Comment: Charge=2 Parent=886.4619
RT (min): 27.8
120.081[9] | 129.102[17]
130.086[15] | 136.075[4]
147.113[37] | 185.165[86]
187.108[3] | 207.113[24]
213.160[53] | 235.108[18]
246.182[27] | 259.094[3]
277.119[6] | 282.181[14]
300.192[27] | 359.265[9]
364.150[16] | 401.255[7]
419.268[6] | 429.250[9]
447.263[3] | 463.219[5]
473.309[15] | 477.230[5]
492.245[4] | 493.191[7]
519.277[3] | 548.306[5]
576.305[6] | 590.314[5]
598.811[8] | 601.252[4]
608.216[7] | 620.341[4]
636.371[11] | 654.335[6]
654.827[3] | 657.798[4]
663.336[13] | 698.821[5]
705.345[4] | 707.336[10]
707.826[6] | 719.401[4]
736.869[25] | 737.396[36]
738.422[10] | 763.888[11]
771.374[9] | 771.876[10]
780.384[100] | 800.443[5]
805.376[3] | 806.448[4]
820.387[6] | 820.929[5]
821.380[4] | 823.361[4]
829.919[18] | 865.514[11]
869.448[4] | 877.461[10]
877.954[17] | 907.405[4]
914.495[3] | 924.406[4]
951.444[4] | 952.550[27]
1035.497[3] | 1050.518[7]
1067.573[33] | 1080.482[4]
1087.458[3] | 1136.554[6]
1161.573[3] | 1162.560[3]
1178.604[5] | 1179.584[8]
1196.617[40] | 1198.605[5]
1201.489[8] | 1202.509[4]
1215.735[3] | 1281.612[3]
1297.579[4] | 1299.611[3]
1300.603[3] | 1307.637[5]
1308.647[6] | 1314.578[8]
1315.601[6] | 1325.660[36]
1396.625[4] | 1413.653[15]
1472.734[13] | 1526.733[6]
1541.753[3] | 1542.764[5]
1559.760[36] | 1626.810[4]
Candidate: LVSFEEDSKTYNLVK
Est. probability: 99%
Alternatives: n/a
PTMs: none
Monoisotopic mass: 1770.9040 Da
Precursor error: +3.0 ppm
Backbone bonds with an ion: 14 of 14
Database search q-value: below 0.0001
Species: Cellulophaga lytica
Measured neutral mass: 1770.909 Da
Order not shown by the fragments: none
Explained peaks:
120.081: imm(F)
129.102: y1-H2O
130.086: y1-NH3
136.075: imm(Y)
147.113: y1
185.165: a2
187.108: internal-VS
207.113: internal-SF-CO
213.160: b2
235.108: internal-SF
246.182: y2
259.094: internal-EE
277.119: internal-FE
282.181: b3-H2O
300.192: b3
359.265: y3
364.150: internal-SFE
419.268: a4
429.250: b4-H2O
447.263: b4
463.219: internal-VSFE
473.309: y4
492.245: internal-TYNL
493.191: internal-SFEE
548.306: a5
576.305: b5
598.811: y10++
636.371: y5
654.335: y11-H2O++
654.827: y11-NH3++
663.336: y11++
698.821: b12-NH3++
705.345: b6
707.336: b12++
736.869: y12++
771.374: y13-H2O++
771.876: y13-NH3++
780.384: y13++
829.919: y14++
865.514: y7
877.461: precursor-H2O++
877.954: precursor-NH3++
907.405: b8
952.550: y8
1035.497: b9
1067.573: y9
1136.554: b10
1178.604: y10-H2O
1179.584: y10-NH3
1196.617: y10
1281.612: b11-H2O
1299.611: b11
1300.603: b11 isotope
1307.637: y11-H2O
1308.647: y11-H2O isotope
1325.660: y11
1396.625: b12-NH3
1413.653: b12
1472.734: y12
1526.733: b13
1541.753: y13-H2O
1542.764: y13-H2O isotope
1559.760: y13

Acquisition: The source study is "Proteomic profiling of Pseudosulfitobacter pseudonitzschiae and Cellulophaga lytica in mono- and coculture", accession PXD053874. The study's record names Cellulophaga lytica and Pseudosulfitobacter pseudonitzschiae. Cells harvested from RMAR agar plates, lysed in SDS/DTT buffer by sonication, digested using protein aggregation capture on microparticles; nano-LC (nLC1000) Orbitrap Exploris 480 data-dependent MS/MS, label-free quantification with MaxQuant. Experimental condition: material: cells from agar colonies; medium: RMAR agar (1.2% agar). Digestion: trypsin. The measurements used Orbitrap Exploris 480 as the mass spectrometer and HCD for fragmentation.